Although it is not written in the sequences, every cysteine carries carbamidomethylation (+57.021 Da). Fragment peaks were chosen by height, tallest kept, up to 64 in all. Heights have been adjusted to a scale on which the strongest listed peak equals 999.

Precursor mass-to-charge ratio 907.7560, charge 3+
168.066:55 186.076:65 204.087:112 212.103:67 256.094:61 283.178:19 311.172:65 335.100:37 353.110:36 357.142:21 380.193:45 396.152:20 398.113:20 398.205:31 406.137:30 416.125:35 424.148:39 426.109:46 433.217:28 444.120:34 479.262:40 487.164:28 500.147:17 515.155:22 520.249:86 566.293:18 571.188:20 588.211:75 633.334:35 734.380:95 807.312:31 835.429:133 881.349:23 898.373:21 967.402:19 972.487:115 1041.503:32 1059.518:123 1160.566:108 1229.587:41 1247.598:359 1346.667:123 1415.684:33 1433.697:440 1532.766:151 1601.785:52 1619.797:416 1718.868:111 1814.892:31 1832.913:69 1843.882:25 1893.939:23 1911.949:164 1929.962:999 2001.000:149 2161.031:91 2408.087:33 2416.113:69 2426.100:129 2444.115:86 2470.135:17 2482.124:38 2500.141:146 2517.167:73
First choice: RMSGECAPNVSVSVSTSHTTISGGGSR - 0.90
Mods: only the fixed ones
Theoretical neutral mass: 2720.2606 Da
Precursor error: -5.3 ppm
Intensity explained: 73%
Bond coverage: 18 of 26
Peptide ends: one end was not made by the enzyme
Fragment assignments: 212.103 = PN internal; 311.172 = PNV internal; 398.205 = PNVS internal; 433.217 = y5; 520.249 = y6; 633.334 = y7; 734.380 = y8; 835.429 = y9; 972.487 = y10; 1041.503 = y11-18; 1059.518 = y11; 1160.566 = y12; 1229.587 = y13-18; 1247.598 = y13; 1346.667 = y14; 1415.684 = y15-18; 1433.697 = y15; 1532.766 = y16; 1601.785 = y17-18; 1619.797 = y17; 1718.868 = y18; 1814.892 = y19-18; 1832.913 = y19; 1911.949 = y20-18; 1929.962 = y20; 2001.000 = y21; 2161.031 = y22; 2416.113 = y25-18

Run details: The sample was taken from Mus musculus. Sample conditions: strain: EGFP-SSC cell line; material: spermatogonial stem cell lysate; time: 48 h differentiation co-culture; extract: biotin-streptavidin peptide pull-down, on-bead digest. The proteins underwent trypsin digestion. The experiment used Orbitrap Fusion Lumos as its mass spectrometer. Processing: isotope clusters collapsed and converted to charge 1; other peaks left as measured.